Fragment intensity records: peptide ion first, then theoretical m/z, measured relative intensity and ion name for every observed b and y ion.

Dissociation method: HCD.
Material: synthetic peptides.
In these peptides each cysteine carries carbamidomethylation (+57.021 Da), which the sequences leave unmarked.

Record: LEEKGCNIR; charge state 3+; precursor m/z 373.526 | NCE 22
175.119 4 y1+
243.134 14 b2+
288.203 2 y2+
374.200 31 y6++
402.246 4 y3+
438.721 65 y7++
503.243 100 y8++
562.277 2 y4+
619.298 26 y5+
747.393 4 y6+

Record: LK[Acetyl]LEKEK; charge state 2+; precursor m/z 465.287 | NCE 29
147.113 17 y1+
284.197 24 b2+
408.745 26 y6++
646.377 100 y5+
816.483 58 y6+

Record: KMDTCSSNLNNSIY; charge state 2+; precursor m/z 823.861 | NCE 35
182.081 81 y1+
260.143 13 b2+
295.165 54 y2+
375.170 42 b3+
462.681 10 b8++
476.217 19 b4+
519.223 34 b9++
576.245 12 b10++
633.266 24 b11++
636.248 42 b5+
676.782 36 b12++
723.280 37 b6+
810.312 24 b7+
924.355 100 b8+
1037.439 85 b9+
1151.482 39 b10+
1265.525 10 b11+
1352.557 16 b12+

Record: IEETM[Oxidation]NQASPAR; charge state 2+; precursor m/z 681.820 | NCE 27
175.119 11 y1+
243.134 63 b2+
246.156 3 y2+
343.209 100 y3+
372.177 18 b3+
430.241 67 y4+
445.711 5 y8++
473.224 8 b4+
496.235 15 y9++
501.278 52 y5+
560.756 16 y10++
620.260 7 b5+
625.278 11 y11++
629.337 19 y6+
734.303 5 b6+
743.379 35 y7+
862.361 7 b7+
890.415 21 y8+
933.398 8 b8+
991.463 33 y9+
1020.430 6 b9+
1120.505 39 y10+
1249.548 8 y11+

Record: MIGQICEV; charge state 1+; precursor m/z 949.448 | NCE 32
118.086 1 y1+
245.132 94 b2+
247.129 3 y2+
302.153 21 b3+
407.159 56 y3+
430.212 100 b4+
520.244 9 y4+
543.296 27 b5+
703.327 4 b6+
705.324 2 y6+
818.408 2 y7+

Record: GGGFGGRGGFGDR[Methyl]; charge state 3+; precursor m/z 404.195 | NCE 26
115.050 6 b2+
172.072 3 b3+
189.135 4 y1+
361.183 1 y3+
418.212 8 y8++
446.723 100 y9++
520.257 21 y10++
548.768 30 y11++
577.279 2 y12++
622.294 2 y6+